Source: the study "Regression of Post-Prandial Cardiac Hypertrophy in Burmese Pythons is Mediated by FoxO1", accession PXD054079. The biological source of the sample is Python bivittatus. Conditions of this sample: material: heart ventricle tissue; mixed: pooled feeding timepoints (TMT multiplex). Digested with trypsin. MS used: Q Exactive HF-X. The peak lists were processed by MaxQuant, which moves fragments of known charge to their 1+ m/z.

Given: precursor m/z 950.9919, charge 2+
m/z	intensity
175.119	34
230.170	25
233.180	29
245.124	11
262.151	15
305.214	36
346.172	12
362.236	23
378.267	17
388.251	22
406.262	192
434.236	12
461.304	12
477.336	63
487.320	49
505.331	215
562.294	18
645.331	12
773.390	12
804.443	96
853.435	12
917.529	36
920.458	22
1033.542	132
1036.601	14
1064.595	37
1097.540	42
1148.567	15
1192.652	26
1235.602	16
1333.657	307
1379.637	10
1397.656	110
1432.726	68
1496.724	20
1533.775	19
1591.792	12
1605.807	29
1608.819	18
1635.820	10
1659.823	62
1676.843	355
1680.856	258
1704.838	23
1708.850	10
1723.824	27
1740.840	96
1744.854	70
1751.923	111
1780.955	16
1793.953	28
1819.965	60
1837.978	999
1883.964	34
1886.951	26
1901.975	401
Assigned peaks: b2 505.331 | b1 406.262 | y9-CH4SO 1033.542 | b5 804.443 | a2 477.336 | b2-H2O 487.320 | y9 1097.540 | b7 1064.595 | b6 917.529 | intact tag 305.214 | y1 175.119 | b8 1192.652 | y8-CH4SO 920.458 | y5 562.294 | a1 378.267 | y11-CH4SO 1235.602 | y2 262.151 | y10-CH4SO 1148.567 | a7 1036.601 | y3-NH3 346.172 | y4 434.236 | y7-CH4SO 773.390 | y6-CH4SO 645.331 | y2-NH3 245.124 | b13-H2O 1708.850 | y12-NH3 1379.637
Candidate sequences:
1. [TMTpro]-TVPSDIFQM[Oxidation]QATSR (99%)
Mods: a TMTpro tag on the N-terminus and oxidation on M9; Bond coverage: 10 of 13; Source protein: Fibulin-5 (FBLN5, A0A9F2R9L4); Location: 353-366; Organism: Python bivittatus; Residues the ladder does not order: P3-D5, A11-T12